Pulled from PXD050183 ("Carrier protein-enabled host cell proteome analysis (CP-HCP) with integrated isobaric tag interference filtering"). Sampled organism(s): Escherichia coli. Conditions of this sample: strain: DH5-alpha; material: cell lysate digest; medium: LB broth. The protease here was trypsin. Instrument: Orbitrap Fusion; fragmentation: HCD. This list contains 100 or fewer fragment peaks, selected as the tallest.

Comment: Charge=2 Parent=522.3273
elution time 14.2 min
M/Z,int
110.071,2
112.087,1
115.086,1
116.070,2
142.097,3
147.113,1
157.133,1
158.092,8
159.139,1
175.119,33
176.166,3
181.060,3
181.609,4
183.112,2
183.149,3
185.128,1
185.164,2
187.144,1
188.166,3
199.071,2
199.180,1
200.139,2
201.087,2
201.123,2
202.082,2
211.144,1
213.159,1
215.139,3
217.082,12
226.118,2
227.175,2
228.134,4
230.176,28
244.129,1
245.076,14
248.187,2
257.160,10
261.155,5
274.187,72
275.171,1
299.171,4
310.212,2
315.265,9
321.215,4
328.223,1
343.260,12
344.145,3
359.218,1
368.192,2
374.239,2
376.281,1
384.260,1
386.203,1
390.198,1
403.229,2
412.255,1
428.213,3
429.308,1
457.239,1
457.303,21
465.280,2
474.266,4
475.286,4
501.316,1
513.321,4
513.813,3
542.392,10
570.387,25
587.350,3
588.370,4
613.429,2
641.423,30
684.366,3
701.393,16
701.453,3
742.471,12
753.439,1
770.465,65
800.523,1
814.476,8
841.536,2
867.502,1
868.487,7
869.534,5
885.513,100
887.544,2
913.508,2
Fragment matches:
274.187 y2
770.465 b5
175.119 y1
641.423 b4
570.387 b3
457.303 b2
701.393 y6
343.260 b1
742.471 a5
257.160 y2-NH3
542.392 a3
315.265 a1
158.092 y1-NH3
869.534 b6
299.171 internal-NIA
228.134 internal-NI
513.321 parent-H2O²⁺
474.266 y4
513.813 parent-NH3²⁺
587.350 y5
684.366 y6-NH3
428.213 internal-NIAE
613.429 a4
200.139 internal-NI-CO
201.087 internal-AE
841.536 a6
403.229 y3
429.308 a2
386.203 y3-NH3
112.087 Imm-R-NH3
157.133 internal-IA-CO
753.439 b5-NH3
185.128 internal-IA
457.239 y4-NH3
Peptide: [TMT6plex]-INIAEVR [99%]
Modifications: a TMT 6/10/11-plex tag on the N-terminus; Calculated mass: 1042.6338 Da; Species: Escherichia coli; Precursor neutral mass: 1042.640 Da; Residues the ladder does not order: none